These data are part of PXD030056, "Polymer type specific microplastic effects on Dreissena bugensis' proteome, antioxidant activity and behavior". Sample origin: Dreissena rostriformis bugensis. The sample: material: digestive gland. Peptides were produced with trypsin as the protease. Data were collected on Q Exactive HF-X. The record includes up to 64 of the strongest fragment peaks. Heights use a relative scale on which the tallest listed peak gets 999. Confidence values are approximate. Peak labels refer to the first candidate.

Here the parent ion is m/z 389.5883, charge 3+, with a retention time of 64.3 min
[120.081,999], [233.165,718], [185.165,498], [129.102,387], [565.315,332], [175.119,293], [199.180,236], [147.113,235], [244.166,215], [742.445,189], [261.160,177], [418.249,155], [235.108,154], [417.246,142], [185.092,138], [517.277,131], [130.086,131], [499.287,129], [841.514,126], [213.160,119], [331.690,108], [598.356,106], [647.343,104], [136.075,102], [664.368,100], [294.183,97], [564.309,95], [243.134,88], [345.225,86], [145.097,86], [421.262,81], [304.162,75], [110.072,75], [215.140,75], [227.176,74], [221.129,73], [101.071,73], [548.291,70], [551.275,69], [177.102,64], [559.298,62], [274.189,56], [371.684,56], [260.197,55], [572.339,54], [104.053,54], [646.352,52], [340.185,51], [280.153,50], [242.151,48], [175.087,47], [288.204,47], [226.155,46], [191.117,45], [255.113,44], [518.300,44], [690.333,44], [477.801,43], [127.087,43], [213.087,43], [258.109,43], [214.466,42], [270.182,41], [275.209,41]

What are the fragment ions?
147.113 (y1 +K) | 244.166 (y2 +P) | 572.339 (y5 +KAE) | 742.445 (y7 +GL) | 841.514 (y8 +V) | 421.262 (y8++) | 477.801 (y9++ +I) | 213.160 (b2 +VI) | 129.102 (y1-H2O) | 130.086 (y1-NH3) | 226.155 (y2-H2O) | 185.165 (a2) | 270.182 (int. IVG)

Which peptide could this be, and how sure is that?
VIIVGLKAEPK
Probability: 99%
Other possibilities: none found

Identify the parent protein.
Glycosyl hydrolase family 31 C-terminal domain-containing protein (DPMN_094358, A0A9D4L5C8, Dreissena polymorpha), residues 198 to 208.

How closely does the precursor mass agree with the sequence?
With a calculated m/z of 389.5884, the error comes to -0.3 ppm.

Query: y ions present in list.
y1, y2, y5, y7, y8 and y9.

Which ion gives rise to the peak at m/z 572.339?
The signal at m/z 572.339 is annotated y5: the last 5 residues (KAEPK), charge 1+.